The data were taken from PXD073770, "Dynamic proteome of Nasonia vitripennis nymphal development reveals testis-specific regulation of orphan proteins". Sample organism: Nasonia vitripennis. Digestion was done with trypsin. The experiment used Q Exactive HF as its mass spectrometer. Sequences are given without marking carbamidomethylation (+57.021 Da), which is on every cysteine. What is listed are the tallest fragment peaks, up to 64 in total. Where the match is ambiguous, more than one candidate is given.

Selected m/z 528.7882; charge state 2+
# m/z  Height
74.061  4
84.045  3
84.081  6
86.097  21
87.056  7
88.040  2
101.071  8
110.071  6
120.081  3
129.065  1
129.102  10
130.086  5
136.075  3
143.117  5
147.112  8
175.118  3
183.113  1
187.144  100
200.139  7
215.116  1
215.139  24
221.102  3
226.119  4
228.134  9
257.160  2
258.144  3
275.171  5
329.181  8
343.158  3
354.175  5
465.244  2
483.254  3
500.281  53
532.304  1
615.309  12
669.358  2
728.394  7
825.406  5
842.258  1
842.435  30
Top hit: TLNLDPQQK
Reliability: 99%
Runners-up: nothing close
Modifications: none
Matched intensity: 92%
Backbone bonds with an ion: 6 of 8
Protein: Rieske domain-containing protein (A0A7M7H9V1)
Location: 177-185
Protein's organism: Nasonia vitripennis
Stretches of unproven order: T1-L2, P6-Q7
Ion assignments: a2 187.144, y4 500.281, y7 842.435, b2 215.139, imm. L/I 86.097, y5 615.309, y1-H2O 129.102, internal LN 228.134, b3 329.181, y1 147.112, imm. Q 101.071, y6 728.394, imm. N 87.056, internal LN-CO 200.139, imm. K-NH3 84.081, y7-NH3 825.406, y2 275.171, internal PQQ 354.175, y1-NH3 130.086, a1 74.061, internal PQ 226.119, y2-NH3 258.144, internal NLD 343.158, imm. Q-NH3 84.045, y4-NH3 483.254, y2-H2O 257.160, imm. D 88.040